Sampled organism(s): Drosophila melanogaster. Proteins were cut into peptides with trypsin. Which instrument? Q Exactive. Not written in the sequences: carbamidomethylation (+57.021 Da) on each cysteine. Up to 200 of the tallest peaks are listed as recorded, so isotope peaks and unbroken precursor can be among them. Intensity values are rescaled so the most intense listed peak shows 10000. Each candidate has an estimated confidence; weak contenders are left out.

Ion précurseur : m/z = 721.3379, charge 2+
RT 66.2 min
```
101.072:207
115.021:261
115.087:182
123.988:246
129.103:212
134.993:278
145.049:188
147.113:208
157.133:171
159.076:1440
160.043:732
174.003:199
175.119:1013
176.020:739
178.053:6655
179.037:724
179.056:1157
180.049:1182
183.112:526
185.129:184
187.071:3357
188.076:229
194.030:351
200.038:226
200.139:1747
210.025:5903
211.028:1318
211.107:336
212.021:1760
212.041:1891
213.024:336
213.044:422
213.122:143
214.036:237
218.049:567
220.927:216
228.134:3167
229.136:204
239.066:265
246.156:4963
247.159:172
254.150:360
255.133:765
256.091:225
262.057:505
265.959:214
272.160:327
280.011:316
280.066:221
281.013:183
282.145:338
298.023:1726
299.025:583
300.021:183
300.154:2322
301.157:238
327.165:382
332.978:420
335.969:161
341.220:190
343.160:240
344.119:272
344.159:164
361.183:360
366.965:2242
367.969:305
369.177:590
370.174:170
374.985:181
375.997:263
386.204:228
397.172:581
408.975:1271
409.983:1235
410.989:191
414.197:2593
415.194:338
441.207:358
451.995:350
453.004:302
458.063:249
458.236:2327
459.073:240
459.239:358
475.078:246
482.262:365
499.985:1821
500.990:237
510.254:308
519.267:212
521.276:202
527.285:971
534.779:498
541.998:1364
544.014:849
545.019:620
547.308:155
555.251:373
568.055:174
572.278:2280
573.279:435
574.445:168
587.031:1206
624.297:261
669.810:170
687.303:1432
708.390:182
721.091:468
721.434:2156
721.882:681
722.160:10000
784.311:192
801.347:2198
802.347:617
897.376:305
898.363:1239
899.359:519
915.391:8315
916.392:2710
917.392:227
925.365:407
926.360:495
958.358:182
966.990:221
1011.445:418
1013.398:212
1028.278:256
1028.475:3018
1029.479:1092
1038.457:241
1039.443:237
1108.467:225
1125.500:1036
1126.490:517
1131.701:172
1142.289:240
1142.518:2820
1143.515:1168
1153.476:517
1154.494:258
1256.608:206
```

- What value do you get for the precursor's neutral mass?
  Neutral mass = 2 × (m/z − 1.00728) = 1440.661 Da.

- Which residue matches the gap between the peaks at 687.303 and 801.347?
  A difference of 114.044 is observed; it matches asparagine (N), residue mass 114.043.

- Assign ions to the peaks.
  [(157.13, "int AL-CO"), (159.08, "a2"), (175.12, "y1"), (185.13, "int AL"), (187.07, "b2"), (188.08, "b2 isotope"), (200.14, "int LN-CO"), (228.13, "int LN"), (229.14, "int LN isotope"), (246.16, "y2"), (247.16, "y2 isotope"), (272.16, "a3"), (282.15, "b3-H2O"), (300.15, "b3"), (301.16, "b3 isotope"), (341.22, "int LNI"), (344.12, "int NND"), (344.16, "y6(2+)"), (361.18, "y3"), (386.20, "a4"), (397.17, "b4-NH3"), (414.20, "b4"), (441.21, "y4-NH3"), (458.24, "y4"), (459.24, "y4 isotope"), (510.25, "b5-NH3"), (527.29, "b5"), (555.25, "y5-NH3"), (572.28, "y5"), (573.28, "y5 isotope"), (624.30, "b6-NH3"), (687.30, "y6"), (801.35, "y7"), (802.35, "y7 isotope"), (897.38, "y8-H2O"), (898.36, "y8-NH3"), (899.36, "y8-NH3 isotope"), (915.39, "y8"), (916.39, "y8 isotope"), (917.39, "y8 2nd isotope"), (1011.45, "y9-NH3"), (1028.48, "y9"), (1029.48, "y9 isotope"), (1125.50, "y10-NH3"), (1142.52, "y10"), (1143.52, "y10 isotope")]

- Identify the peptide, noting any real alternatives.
  DALNINNDNPDAR
Assignment confidence: 0.99